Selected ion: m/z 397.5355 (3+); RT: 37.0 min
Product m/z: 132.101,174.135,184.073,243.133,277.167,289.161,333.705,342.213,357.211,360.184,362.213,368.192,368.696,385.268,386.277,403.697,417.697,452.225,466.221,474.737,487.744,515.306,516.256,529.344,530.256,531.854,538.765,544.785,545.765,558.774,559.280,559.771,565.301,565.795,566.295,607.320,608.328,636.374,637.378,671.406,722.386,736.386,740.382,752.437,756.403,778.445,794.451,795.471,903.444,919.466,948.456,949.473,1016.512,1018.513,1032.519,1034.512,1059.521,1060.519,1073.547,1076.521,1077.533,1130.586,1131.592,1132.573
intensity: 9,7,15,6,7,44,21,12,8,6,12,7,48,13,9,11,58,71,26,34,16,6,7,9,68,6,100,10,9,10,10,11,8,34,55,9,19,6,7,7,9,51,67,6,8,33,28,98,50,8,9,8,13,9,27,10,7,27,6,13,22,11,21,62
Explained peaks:
132.101 → y1 +L
357.211 → y3 +PQ
756.403 → y6 +RQD
919.466 → y7 +Y
740.382 → z6
903.444 → z7 +Y
360.184 → b5^2
417.697 → b6^2 +D
466.221 → b7^2 +P
530.256 → b8^2 +Q
289.161 → c2 +DR
452.225 → c3 +Y
608.328 → c4 +R
736.386 → c5 +Q
368.696 → c5^2
948.456 → c7 +DP
474.737 → c7^2
1076.521 → c8 +Q
538.765 → c8^2
243.133 → y2-NH3
607.320 → c4-H
Top candidate: DRYRQDPQL
Estimated probability: 99%
Molecular formula: C50H79N17O17; Explained intensity: 50%; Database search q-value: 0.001; Species: Homo sapiens; Measured neutral mass: 1189.585 Da; Order not fixed by the main ion series: D1-R2

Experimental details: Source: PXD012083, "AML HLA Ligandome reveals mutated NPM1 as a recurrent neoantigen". Species sampled: Homo sapiens. The sample: clinical group: acute myeloid leukemia; extract: HLA-bound peptides (immunoprecipitation). No enzymatic digestion preceded the measurement of these peptides. Frag. method: EThcD.